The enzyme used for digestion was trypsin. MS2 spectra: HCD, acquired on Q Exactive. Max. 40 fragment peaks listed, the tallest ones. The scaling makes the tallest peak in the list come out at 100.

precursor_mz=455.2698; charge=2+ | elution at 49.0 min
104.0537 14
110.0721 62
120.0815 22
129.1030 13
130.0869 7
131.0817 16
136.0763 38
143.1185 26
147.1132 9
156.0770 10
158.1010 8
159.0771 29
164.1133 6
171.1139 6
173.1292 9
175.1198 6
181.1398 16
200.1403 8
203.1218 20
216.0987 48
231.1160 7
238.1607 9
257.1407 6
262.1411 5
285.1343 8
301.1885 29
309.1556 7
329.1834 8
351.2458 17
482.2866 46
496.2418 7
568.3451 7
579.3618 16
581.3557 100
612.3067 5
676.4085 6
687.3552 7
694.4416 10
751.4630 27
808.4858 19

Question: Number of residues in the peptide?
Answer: A total of 9 residues.

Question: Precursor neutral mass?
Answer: Result 908.525 Da; calc: (m/z − 1.00728) × 2.

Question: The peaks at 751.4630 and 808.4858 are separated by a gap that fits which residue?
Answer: The separation is 57.0228, consistent with glycine (G) at residue mass 57.0215.

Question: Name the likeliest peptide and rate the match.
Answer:
1. TGGIVMLGR(+6) (99%)

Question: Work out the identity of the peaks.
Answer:
y1	181.1398
y2	238.1607
y3	351.2458
y4	482.2866
y5	581.3557
y6	694.4416
y7	751.4630
y8	808.4858
b2	159.0771
b3	216.0987
b4	329.1834
y1-NH3	164.1133
a2	131.0817
a4	301.1885
int. GI-CO	143.1185
int. GI	171.1139
int. VM-CO	203.1218
int. VM	231.1160
imm. M	104.0537